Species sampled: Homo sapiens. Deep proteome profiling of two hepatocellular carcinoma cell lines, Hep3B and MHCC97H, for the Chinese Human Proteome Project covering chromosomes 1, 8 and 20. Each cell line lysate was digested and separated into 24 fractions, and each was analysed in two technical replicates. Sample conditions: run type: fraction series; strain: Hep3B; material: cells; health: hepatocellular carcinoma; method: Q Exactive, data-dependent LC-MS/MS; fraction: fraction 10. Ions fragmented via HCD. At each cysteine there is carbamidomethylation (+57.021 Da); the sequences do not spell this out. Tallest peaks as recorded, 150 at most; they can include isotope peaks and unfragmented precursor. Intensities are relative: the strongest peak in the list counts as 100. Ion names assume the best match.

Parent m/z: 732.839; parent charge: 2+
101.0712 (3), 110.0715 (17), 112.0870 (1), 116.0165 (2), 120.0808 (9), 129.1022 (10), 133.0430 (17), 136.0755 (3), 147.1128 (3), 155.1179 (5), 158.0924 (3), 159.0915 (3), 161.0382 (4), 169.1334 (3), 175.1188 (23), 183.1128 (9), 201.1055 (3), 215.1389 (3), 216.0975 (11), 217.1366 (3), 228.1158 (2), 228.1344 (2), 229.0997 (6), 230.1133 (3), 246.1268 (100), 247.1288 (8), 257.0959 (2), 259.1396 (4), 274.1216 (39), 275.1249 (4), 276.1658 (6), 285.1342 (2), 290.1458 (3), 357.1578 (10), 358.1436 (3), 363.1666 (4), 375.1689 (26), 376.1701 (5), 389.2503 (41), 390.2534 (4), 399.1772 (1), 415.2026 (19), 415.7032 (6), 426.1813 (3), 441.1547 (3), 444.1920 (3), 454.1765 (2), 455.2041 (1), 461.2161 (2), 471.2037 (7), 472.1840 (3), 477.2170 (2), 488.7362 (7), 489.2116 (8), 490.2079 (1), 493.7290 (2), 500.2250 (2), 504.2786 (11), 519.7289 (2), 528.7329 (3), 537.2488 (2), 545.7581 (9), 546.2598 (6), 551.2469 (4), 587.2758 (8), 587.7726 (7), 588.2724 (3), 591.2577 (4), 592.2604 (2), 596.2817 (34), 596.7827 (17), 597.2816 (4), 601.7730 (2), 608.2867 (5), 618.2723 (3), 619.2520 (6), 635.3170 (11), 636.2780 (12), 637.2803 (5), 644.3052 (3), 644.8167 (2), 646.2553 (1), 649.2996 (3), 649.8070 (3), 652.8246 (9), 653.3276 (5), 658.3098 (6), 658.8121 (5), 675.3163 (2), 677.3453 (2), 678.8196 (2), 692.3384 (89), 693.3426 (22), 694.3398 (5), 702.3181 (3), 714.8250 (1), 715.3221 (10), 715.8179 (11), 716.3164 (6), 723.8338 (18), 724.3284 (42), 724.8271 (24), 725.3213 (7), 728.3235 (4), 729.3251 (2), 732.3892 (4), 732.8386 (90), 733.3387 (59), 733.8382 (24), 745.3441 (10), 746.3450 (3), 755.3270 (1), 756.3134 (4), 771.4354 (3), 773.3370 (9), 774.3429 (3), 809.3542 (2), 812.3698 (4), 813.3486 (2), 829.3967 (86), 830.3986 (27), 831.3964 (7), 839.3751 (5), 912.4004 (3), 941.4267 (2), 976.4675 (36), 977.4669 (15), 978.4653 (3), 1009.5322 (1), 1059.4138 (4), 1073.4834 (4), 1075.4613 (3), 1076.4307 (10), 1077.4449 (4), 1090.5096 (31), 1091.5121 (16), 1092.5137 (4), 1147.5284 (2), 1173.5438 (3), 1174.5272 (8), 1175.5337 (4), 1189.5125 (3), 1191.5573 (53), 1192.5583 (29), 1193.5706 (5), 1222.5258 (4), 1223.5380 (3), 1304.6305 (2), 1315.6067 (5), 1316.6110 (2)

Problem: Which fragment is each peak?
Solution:
- 175.12: y1
- 276.17: y2
- 389.25: y3
- 504.28: y4
- 635.32: y5
- 692.34: y6
- 829.40: y7
- 415.20: y7^2
- 976.47: y8
- 488.74: y8^2
- 1090.51: y9
- 545.76: y9^2
- 1191.56: y10
- 596.28: y10^2
- 1304.63: y11
- 652.82: y11^2
- 274.12: b2
- 375.17: b3
- 489.21: b4
- 636.28: b5
- 773.34: b6
- 1076.43: b9
- 1189.51: b10
- 158.09: y1-NH3
- 259.14: y2-NH3
- 675.32: y6-NH3
- 812.37: y7-NH3
- 1073.48: y9-NH3
- 537.25: y9-NH3^2
- 1173.54: y10-H2O
- 1174.53: y10-NH3
- 587.28: y10-H2O^2
- 644.31: y11-NH3^2
- 357.16: b3-H2O
- 471.20: b4-H2O
- 472.18: b4-NH3
- 618.27: b5-H2O
- 619.25: b5-NH3
- 755.33: b6-H2O
- 756.31: b6-NH3
- 133.04: a1
- 246.13: a2
- 461.22: a4
- 608.29: a5
- 745.34: a6
- 723.83: prec-H2O^2
- 724.33: prec-NH3^2
- 732.84: prec^2
- 215.14: internal LT
- 216.10: internal TN
- 285.13: internal FH
- 363.17: internal TNF
- 399.18: internal NFH
- 441.15: internal HGMD
- 500.23: internal TNFH
- 110.07: immonium H
- 112.09: immonium R-NH3
- 120.08: immonium F
- 247.13: a2 iso1
- 275.12: b2 iso1
- 376.17: b3 iso1
- 390.25: y3 iso1
- 415.70: y7^2 iso1
- 546.26: y9^2 iso1
- 587.77: y10-H2O^2 iso1
- 588.27: y10-H2O^2 iso2
- 596.78: y10^2 iso1
- 597.28: y10^2 iso2
- 637.28: b5 iso1
- 653.33: y11^2 iso1
- 693.34: y6 iso1
- 694.34: y6 iso2
- 724.83: prec-NH3^2 iso1
- 733.34: prec^2 iso1
- 733.84: prec^2 iso2
- 746.35: a6 iso1
- 774.34: b6 iso1
- 830.40: y7 iso1
- 831.40: y7 iso2
- 977.47: y8 iso1
- 978.47: y8 iso2
- 1091.51: y9 iso1
- 1092.51: y9 iso2
- 1175.53: y10-NH3 iso1
- 1192.56: y10 iso1
- 1193.57: y10 iso2

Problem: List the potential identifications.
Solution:
#1 CLTNFHGMDLTR, 0.99

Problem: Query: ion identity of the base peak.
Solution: Ion a2 is the peak at m/z 246.1268: the first 2 residues (CL), charge 1+, minus CO.

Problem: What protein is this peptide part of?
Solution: Small ribosomal subunit protein eS1 (RPS3A, P61247), residues 96 to 107.

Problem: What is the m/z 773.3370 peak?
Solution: m/z 773.3370 represents b6, namely the first 6 residues (CLTNFH), charge 1+.

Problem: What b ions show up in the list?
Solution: b2, b3, b4, b5, b6, b9 and b10.